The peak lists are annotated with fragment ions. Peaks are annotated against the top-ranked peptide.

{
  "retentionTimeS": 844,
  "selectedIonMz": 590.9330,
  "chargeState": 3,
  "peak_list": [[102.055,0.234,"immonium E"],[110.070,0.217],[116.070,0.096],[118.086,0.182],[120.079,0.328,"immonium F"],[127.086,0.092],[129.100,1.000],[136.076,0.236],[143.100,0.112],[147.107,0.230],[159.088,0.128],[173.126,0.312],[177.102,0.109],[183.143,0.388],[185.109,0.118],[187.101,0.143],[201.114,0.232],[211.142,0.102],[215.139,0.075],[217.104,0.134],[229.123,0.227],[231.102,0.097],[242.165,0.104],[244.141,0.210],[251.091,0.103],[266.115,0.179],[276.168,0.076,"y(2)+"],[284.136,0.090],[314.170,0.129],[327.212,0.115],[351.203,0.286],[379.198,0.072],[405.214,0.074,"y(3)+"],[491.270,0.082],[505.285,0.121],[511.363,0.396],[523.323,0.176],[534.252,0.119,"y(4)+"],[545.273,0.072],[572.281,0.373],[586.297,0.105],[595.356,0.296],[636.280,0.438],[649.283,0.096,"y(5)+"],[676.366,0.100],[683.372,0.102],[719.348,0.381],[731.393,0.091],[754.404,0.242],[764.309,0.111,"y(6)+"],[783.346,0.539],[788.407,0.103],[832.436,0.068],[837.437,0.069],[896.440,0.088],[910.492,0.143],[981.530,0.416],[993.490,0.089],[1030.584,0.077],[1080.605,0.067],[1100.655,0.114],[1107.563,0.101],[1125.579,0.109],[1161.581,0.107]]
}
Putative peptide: KILFEM(+15.99)DNDDEETR
Match confidence: favoured

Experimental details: The peptides result from digestion with trypsin.